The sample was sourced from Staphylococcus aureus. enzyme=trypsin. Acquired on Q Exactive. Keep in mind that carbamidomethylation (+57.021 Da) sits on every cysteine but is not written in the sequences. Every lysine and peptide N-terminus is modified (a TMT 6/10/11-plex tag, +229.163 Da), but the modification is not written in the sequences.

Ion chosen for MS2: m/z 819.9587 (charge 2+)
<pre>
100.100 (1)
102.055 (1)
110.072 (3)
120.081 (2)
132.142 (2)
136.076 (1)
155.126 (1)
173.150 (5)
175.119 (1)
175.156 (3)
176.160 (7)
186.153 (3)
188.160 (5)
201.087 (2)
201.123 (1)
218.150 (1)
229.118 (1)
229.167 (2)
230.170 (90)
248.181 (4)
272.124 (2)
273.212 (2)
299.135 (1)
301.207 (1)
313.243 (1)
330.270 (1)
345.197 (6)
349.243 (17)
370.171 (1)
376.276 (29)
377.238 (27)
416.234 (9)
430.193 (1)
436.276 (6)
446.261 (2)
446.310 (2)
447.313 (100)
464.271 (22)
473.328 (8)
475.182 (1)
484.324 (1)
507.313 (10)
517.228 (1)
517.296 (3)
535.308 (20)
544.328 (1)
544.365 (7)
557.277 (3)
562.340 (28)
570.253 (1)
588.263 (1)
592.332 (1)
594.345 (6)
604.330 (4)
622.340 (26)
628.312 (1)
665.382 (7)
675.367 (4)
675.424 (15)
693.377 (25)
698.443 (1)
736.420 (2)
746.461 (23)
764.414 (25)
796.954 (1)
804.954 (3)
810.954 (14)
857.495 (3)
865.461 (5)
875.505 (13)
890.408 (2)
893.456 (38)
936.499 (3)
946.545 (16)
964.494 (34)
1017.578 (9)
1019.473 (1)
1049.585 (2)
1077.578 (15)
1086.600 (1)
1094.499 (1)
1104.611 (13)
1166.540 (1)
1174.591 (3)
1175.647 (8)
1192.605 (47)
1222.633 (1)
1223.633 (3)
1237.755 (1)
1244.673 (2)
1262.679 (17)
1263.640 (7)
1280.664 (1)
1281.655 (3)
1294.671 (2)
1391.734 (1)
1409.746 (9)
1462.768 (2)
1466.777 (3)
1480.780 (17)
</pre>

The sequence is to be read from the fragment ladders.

The precursor m/z of 819.9587 at charge 2+ translates to a neutral mass of 1637.903 Da.

y series from the C-terminal end, starting value H2O + H+ (19.018):
y1 376.276: +357.258 = K(+229.16)
y2 447.313: +71.037 = A
y3 562.340: +115.027 = D
y4 675.424: +113.084 = L/I
y5 746.461: +71.037 = A
y6 875.505: +129.044 = E
y7 946.545: +71.040 = A
y8 1017.578: +71.033 = A
y9 1104.611: +87.033 = S
y10 1175.647: +71.036 = A
y11 1262.679: +87.032 = S
Delta mass, final y ion to intact peptide (MH+): 376.23 = F with the terminal +229.16

b ions read from the N-terminal end; the starting point is a proton (1.007):
b1 377.238: +376.231 = F with the terminal +229.16
b2 464.271: +87.033 = S
b3 535.308: +71.037 = A
b4 622.340: +87.032 = S
b5 693.377: +71.037 = A
b6 764.414: +71.037 = A
b7 893.456: +129.042 = E
b8 964.494: +71.038 = A
b9 1077.578: +113.084 = L/I
b10 1192.605: +115.027 = D
b11 1263.640: +71.035 = A
How far from the last b ion to MH+ minus water? 357.26 = K(+229.16)

The matching peptide is FSASAAEAIDAK; 1637.903 Da is its calculated mass. The masses do not tell L from I, so that choice is not read from the ladders.

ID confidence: secure, 99%
What each peak is: immonium E (102.055); immonium F (120.081); int. AE (201.087); int. ID-CO (201.123); int. ID (229.118); tag ion (230.170); int. AAE (272.124); a1 (349.243); y1 (376.276); b1 (377.238); a2 (436.276); b2-H2O (446.261); y2 (447.313); b2 (464.271); a3 (507.313); b3-H2O (517.296); b3 (535.308); y3-H2O (544.328); y3 (562.340); a4 (594.345); b4-H2O (604.330); b4 (622.340); a5 (665.382); b5-H2O (675.367); y4 (675.424); b5 (693.377); a6 (736.420); y5 (746.461); b6 (764.414); precursor-H2O++ (810.954); y6-H2O (857.495); a7 (865.461); y6 (875.505); b7 (893.456); a8 (936.499); y7 (946.545); b8 (964.494); y8 (1017.578); a9 (1049.585); b9 (1077.578); y9-H2O (1086.600); y9 (1104.611); b10-H2O (1174.591); y10 (1175.647); b10 (1192.605); y11-H2O (1244.673); y11 (1262.679); b11 (1263.640)